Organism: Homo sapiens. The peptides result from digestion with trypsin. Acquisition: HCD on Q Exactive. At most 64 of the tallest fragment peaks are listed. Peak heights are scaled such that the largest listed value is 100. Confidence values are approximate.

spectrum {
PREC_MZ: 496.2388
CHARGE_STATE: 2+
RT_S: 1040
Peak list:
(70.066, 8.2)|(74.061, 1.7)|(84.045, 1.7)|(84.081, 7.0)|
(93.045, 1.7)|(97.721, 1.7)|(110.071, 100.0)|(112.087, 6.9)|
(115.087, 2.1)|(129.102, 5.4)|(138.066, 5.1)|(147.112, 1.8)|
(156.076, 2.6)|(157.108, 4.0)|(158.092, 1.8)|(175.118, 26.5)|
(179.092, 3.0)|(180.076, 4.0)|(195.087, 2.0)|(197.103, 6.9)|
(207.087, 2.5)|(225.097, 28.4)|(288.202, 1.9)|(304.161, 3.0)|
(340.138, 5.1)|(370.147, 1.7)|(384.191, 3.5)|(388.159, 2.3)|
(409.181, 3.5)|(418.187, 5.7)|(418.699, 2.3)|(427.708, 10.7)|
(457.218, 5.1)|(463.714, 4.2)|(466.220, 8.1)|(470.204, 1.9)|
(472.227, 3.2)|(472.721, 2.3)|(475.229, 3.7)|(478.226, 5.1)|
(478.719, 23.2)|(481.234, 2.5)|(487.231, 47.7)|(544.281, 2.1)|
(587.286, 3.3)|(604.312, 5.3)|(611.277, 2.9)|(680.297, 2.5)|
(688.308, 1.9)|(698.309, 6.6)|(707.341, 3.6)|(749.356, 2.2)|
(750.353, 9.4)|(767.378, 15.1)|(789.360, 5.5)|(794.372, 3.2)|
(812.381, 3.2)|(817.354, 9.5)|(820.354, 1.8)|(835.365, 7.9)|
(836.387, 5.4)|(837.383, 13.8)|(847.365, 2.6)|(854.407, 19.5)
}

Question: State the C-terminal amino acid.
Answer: Arginine, written R.

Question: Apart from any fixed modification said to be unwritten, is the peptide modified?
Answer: No.

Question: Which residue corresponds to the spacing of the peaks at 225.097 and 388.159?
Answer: It works out to 163.062, which fits tyrosine (Y) (residue mass 163.063).

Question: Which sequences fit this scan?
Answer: HSYSGRER
Confidence: 95%

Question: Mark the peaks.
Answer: 84.05 [immonium E-H2O], 110.07 [immonium H], 112.09 [immonium R-NH3], 157.11 [y1-H2O], 158.09 [y1-NH3], 175.12 [y1], 197.10 [a2], 207.09 [b2-H2O], 225.10 [b2], 304.16 [y2], 370.15 [b3-H2O], 384.19 [y6^2], 388.16 [b3], 409.18 [b7^2], 418.70 [y7-H2O^2], 427.71 [y7^2], 487.23 [p-H2O^2], 587.29 [y5-NH3], 604.31 [y5], 688.31 [b6], 750.35 [y6-NH3], 767.38 [y6], 789.36 [a7], 817.35 [b7], 837.38 [y7-NH3], 854.41 [y7]

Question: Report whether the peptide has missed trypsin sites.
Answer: 1, located after R6.

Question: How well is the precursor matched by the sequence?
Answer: A theoretical m/z of 496.2388 puts the error at -0.1 ppm.